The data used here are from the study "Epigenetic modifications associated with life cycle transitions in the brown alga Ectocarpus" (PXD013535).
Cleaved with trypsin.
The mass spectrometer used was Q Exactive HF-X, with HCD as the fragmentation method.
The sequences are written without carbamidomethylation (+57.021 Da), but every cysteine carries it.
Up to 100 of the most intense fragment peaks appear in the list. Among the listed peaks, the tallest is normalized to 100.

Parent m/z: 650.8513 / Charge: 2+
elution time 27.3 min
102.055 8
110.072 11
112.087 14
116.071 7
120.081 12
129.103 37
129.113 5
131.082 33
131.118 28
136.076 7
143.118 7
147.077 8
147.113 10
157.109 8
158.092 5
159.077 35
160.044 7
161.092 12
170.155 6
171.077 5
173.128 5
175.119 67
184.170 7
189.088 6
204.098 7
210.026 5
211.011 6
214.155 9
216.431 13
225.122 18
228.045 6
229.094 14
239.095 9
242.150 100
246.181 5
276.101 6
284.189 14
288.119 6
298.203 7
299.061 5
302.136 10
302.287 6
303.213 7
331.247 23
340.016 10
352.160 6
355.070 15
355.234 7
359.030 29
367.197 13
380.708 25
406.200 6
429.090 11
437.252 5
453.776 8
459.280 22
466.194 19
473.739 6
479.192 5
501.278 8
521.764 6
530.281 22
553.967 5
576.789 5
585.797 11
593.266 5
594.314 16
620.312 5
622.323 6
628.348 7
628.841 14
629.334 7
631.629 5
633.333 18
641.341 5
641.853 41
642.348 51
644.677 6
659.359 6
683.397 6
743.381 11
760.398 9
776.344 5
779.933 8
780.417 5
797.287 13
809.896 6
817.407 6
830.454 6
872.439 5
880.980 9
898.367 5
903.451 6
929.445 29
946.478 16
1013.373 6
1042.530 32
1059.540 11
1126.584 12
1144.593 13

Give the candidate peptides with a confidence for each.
{"LQLGETAEQRR": 0.99}

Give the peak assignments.
y1 = 175.12 | y3 = 459.28 | y5 = 659.36 | y6 = 760.40 | y6++ = 380.71 | y8 = 946.48 | y8++ = 473.74 | y9++ = 530.28 | y10++ = 594.31 | b2 = 242.15 | b3 = 355.23 | b6 = 642.35 | b10 = 1126.58 | y1-H2O = 157.11 | y1-NH3 = 158.09 | y5-H2O = 641.34 | y6-NH3 = 743.38 | y8-NH3 = 929.45 | y9-NH3 = 1042.53 | y9-NH3++ = 521.76 | y10-NH3++ = 585.80 | b2-NH3 = 225.12 | a2 = 214.16 | precursor-H2O++ = 641.85 | GET internal = 288.12 | ETA internal = 302.14 | E immonium = 102.06 | R-NH3 immonium = 112.09 | R immonium = 129.11